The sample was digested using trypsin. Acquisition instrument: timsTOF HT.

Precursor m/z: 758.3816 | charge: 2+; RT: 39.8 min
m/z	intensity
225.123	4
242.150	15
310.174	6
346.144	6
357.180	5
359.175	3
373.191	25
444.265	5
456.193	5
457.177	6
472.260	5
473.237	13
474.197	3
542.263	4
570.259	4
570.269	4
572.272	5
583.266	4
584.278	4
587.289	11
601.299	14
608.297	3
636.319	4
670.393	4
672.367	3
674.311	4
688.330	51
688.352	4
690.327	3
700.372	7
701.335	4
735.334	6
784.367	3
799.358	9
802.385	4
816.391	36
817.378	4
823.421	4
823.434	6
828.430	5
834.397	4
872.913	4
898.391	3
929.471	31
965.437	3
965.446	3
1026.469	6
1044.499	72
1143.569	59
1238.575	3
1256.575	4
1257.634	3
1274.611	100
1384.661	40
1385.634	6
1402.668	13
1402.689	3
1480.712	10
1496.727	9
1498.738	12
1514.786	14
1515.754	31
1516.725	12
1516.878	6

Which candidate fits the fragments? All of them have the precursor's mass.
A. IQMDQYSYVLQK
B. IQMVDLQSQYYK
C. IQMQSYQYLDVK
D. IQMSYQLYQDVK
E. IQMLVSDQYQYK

The answer is IQMVDLQSQYYK, option B. Ion types: b and y; matched: 5 for A, 16 for B, 5 for C, 5 for D and 8 for E.

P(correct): 99%
What each peak is: 225.123 is b2-NH3 | 242.150 is b2 | 310.174 is y2 | 346.144 is int MVD | 357.180 is int DLQ | 359.175 is int QMV | 373.191 is b3 | 444.265 is a4 | 472.260 is b4 | 473.237 is y3 | 570.259 is b5-NH3 | 584.278 is y4-NH3 | 587.289 is b5 | 601.299 is y4 | 688.330 is y5 | 700.372 is b6 | 799.358 is y6-NH3 | 816.391 is y6 | 828.430 is b7 | 929.471 is y7 | 1044.499 is y8 | 1143.569 is y9 | 1274.611 is y10 | 1384.661 is y11-H2O | 1385.634 is y11-NH3 | 1402.668 is y11 | 1515.754 is p